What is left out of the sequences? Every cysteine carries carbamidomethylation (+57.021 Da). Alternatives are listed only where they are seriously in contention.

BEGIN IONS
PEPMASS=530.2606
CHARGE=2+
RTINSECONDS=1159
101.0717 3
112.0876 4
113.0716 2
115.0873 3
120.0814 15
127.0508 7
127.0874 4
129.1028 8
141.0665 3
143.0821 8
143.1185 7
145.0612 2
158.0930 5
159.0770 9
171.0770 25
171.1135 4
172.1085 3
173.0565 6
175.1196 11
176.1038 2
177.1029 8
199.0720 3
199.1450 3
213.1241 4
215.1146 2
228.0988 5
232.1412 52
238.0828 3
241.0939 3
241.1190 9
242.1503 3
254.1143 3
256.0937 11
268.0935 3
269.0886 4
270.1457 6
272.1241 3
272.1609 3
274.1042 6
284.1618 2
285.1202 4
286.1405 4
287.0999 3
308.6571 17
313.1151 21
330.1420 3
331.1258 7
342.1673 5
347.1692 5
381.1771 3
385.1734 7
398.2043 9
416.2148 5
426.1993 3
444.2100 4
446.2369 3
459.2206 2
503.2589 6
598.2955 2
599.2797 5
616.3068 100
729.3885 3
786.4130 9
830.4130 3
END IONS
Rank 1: ASDAVQSEPR (fairly confident)
PTMs: none; Error: +7.0 ppm; Explained intensity: 40%; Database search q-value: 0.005; Source protein: Serine/threonine-protein kinase N1 (PKN1, Q16512); Location: 2-11; Species: Homo sapiens; Observed mass: 1058.507 Da
Labelled peaks: 175.1196 is y1 | 616.3068 is y5 | 308.6571 is y5²⁺ | 786.4130 is y7 | 159.0770 is b2 | 274.1042 is b3 | 444.2100 is b5 | 158.0930 is y1-NH3 | 598.2955 is y5-H2O | 599.2797 is y5-NH3 | 141.0665 is b2-H2O | 256.0937 is b3-H2O | 426.1993 is b5-H2O | 416.2148 is a5 | 286.1405 is int DAV | 101.0717 is imm Q | 112.0876 is imm R-NH3

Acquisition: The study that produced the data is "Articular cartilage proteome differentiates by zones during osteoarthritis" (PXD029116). The sample derives from Homo sapiens. Sample conditions: material: articular cartilage; extract: deep zone. Peptides were produced with trypsin as the protease. The instrument was Q Exactive.